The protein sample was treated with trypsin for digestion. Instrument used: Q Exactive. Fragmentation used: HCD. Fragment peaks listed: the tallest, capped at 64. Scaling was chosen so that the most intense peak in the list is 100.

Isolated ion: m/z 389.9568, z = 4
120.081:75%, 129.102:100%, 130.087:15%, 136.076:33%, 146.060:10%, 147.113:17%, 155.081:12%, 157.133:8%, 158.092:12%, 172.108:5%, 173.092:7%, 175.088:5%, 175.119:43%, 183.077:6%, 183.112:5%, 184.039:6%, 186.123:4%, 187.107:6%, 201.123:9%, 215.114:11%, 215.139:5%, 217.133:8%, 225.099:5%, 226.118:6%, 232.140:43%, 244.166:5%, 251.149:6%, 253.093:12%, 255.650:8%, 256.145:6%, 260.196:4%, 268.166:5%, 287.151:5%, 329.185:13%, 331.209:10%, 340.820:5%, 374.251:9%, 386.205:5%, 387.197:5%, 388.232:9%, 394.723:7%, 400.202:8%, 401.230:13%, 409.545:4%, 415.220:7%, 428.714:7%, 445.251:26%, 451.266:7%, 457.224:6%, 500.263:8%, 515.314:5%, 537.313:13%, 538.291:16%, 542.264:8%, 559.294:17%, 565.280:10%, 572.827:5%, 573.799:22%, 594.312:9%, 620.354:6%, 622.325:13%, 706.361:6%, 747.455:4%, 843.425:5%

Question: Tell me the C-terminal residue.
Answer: The residue is arginine (R).

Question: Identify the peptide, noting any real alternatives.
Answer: EAIPFRHFNGGVGR [99%]

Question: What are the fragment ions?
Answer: 120.081 -> immonium F | 158.092 -> y1-17 | 173.092 -> a2 | 175.119 -> y1 | 183.077 -> b2-18 | 215.114 -> y2-17 | 232.140 -> y2 | 331.209 -> y3 | 388.232 -> y4 | 401.230 -> internal PFR | 415.220 -> y11^3 | 445.251 -> y5 | 500.263 -> y9^2 | 538.291 -> internal PFRH | 542.264 -> y6-17 | 559.294 -> y6 | 565.280 -> y10-17^2 | 573.799 -> y10^2 | 622.325 -> y11^2 | 706.361 -> y7 | 843.425 -> y8

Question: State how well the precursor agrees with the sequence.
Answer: The expected m/z is 389.9575, making the error -1.7 ppm.

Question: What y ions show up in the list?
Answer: y1, y2, y3, y4, y5, y6, y7, y8, y9, y10 and y11.

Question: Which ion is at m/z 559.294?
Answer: m/z 559.294: y6, the last 6 residues (NGGVGR), charge 1+.